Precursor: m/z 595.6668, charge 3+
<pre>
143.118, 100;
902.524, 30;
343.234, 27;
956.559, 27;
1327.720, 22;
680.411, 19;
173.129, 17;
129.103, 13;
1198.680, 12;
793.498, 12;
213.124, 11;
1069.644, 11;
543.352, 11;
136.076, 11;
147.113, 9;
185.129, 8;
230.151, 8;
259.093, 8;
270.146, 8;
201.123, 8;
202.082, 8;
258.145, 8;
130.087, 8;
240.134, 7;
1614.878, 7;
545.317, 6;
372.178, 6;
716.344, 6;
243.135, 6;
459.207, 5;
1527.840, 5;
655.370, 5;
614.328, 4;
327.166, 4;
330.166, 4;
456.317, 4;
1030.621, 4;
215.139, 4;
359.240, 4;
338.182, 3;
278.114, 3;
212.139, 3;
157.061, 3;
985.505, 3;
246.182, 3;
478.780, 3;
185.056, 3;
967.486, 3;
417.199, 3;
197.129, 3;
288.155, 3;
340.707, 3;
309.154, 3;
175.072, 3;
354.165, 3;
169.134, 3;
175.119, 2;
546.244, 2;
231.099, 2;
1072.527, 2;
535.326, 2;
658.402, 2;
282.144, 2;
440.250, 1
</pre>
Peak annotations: 129.103 is y1-H2O, 130.087 is y1-NH3, 136.076 is immonium Y, 143.118 is a1, 147.113 is y1, 157.061 is SS-H2O internal, 169.134 is PV-CO internal, 173.129 is SI-CO internal, 175.072 is SS internal, 197.129 is PV internal, 201.123 is SI internal, 215.139 is IE-CO internal, 230.151 is a2, 231.099 is EE-CO internal, 240.134 is b2-H2O, 243.135 is IE internal, 246.182 is y2, 258.145 is b2, 259.093 is EE internal, 270.146 is SSI-H2O internal, 288.155 is SSI internal, 327.166 is b3-H2O, 330.166 is SIE internal, 338.182 is LHS internal, 340.707 is y6²⁺, 343.234 is y3, 354.165 is IEE-H2O internal, 372.178 is IEE internal, 417.199 is SSIE internal, 440.250 is b4-H2O, 456.317 is y4, 459.207 is SIEE internal, 478.780 is y8²⁺, 535.326 is y9²⁺, 543.352 is y5, 655.370 is y11-H2O²⁺, 680.411 is y6, 716.344 is b6, 793.498 is y7, 956.559 is y8, 1069.644 is y9, 1198.680 is y10, 1327.720 is y11, 1527.840 is y13, 1614.878 is y14
Proposed peptide: (+57.02)-ISSIEEIYLHSLPVK
Probability: 0.85
Elemental formula: C82H133N19O25
Error: +3.7 ppm
Backbone bonds with an ion: 13 of 14
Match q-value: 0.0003
Organism: Verticillium dahliae
Order not shown by the fragments: S3-I4

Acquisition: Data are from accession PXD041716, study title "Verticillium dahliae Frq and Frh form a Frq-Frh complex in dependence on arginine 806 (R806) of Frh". Sample species: Verticillium dahliae JR2. Sample conditions: strain: JR2; material: mycelium; medium: simulated xylem medium; time: 2 days; extract: GFP pull-down eluate. The peptides come from proteins digested with trypsin. MS/MS acquired on Q Exactive HF. The software merged each recognised isotope cluster into one peak at charge 1.